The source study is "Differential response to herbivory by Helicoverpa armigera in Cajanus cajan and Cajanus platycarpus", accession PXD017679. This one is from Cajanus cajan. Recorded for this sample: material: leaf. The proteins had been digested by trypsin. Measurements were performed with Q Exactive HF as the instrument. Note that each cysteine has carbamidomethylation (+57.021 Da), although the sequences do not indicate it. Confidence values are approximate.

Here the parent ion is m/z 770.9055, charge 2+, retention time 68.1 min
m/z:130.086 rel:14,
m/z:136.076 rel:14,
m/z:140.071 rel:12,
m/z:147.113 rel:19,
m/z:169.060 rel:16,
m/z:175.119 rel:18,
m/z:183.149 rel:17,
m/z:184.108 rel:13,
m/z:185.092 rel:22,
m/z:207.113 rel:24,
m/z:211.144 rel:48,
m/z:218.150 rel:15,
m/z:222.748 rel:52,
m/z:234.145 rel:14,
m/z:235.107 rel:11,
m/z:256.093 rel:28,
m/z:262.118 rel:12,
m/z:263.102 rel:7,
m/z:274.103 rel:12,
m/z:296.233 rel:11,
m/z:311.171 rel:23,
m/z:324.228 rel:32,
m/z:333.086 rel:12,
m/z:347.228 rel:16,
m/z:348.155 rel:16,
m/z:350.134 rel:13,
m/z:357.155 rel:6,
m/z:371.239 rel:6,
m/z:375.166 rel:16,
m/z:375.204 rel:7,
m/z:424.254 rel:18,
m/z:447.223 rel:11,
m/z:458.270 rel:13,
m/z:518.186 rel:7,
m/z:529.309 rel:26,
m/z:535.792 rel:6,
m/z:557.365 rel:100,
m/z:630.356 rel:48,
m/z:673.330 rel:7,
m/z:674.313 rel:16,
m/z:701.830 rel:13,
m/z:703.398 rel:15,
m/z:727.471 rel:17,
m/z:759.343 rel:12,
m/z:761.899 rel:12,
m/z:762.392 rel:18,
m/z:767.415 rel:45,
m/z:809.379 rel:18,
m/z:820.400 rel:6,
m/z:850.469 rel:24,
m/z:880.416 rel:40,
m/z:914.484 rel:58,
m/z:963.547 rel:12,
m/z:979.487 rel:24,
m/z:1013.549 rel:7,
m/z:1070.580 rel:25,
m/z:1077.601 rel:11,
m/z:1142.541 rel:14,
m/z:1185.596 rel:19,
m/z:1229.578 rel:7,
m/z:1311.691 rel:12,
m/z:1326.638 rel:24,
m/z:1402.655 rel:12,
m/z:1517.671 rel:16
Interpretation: QTSFNLFKEEVAK
How sure: 0.90
Could also be: nothing close
Modifications: none | Formula: C70H109N17O22 | Calculated monoisotopic mass: 1539.7933 Da | Mass error: +2.0 ppm | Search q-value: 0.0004 | Protein: ubiquitinyl hydrolase 1 (KK1_010291, A0A151TVL2) | Location: 588-600 | Precursor neutral mass: 1539.796 Da | Stretches of unproven order: Q1-T2, S3-F4, K8-V11
Peak labels: y1-NH3+ (130.086), y1+ (147.113), y2+ (218.150), b6-H2O+ (673.330), b6-NH3+ (674.313), y6+ (703.398), precursor-H2O++ (761.899), precursor-NH3++ (762.392), b7-H2O+ (820.400), y7+ (850.469), y8+ (963.547), y9+ (1077.601), y11+ (1311.691)